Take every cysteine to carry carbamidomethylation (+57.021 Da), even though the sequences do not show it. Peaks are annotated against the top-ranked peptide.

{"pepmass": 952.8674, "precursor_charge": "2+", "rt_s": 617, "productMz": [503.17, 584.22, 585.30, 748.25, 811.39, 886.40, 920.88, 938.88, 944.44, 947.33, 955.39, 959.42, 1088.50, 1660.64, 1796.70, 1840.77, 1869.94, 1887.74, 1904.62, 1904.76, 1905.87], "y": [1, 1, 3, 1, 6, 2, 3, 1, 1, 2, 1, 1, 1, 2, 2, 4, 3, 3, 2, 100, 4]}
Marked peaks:
585.30,y5+
811.39,y7+ +PE
1660.64,y14+
503.17,b4+
947.33,b8+
920.88,p-CH4SO++
Ranked matches:
  M(ox)PEEEDAEM(ox)PEPSPER (highly likely)
Modifications: oxidation on M1 and oxidation on M9 | Calculated monoisotopic mass: 1903.7452 Da | Error: -13.1 ppm | Bonds covered: 5 of 15

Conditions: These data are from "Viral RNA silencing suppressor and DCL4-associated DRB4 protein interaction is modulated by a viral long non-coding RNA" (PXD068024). Taxonomy: Nicotiana benthamiana. Recorded for this sample: material: leaf; treatment: TurboID-EYFP-p14 (bait); extract: streptavidin enrichment of biotinylated proteins; dose: 200 µM biotin; time: 40 h post-infiltration plus 6 h biotin; method: timsTOF Pro 2, DDA. Digestion was done with trypsin.